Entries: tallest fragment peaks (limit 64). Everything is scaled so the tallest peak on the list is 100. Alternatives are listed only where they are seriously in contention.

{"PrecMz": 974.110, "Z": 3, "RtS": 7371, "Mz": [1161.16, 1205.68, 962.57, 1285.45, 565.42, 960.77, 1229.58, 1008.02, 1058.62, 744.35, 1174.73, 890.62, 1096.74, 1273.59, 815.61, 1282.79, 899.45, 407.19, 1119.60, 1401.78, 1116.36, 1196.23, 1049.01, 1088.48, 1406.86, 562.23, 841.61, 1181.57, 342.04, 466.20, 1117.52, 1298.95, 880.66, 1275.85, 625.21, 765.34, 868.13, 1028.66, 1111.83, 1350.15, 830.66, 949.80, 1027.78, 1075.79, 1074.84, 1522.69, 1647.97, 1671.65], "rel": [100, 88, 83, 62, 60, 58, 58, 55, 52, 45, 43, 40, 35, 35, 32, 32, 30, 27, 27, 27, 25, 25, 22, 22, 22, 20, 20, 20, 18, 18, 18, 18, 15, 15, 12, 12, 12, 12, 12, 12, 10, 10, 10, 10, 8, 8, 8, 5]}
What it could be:
  VLQWC(+57.02)C(+57.02)LNMSNLQMDGELYVDFGK | very likely
Molecular formula: C127H194N32O39S4 | Theoretical neutral mass: 2919.3064 Da | Explained intensity: 31% | Cleavages seen: 11 of 23 | Neutral mass: 2919.308 Da | Stretches of unproven order: V1-L7, S10-N11, M14-D15, G16-E17, L18-Y19, F22-K24
Fragment annotation: 466.20 y4, 565.42 y5, 841.61 y7, 1027.78 y9, 1273.59 y11, 1401.78 y12, 960.77 b7, 1074.84 b8, 1205.68 b9, 1406.86 b11, 1647.97 b13, 1285.45 b21++, 1028.66 y18-H2O++, 1350.15 b22-H2O++

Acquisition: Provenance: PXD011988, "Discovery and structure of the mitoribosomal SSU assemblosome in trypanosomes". The sample was sourced from Trypanosoma brucei brucei TREU927. Proteolytic enzyme: trypsin. The instrument in this experiment was LTQ Orbitrap Elite. Fragment m/z values are accurate only to about 0.5.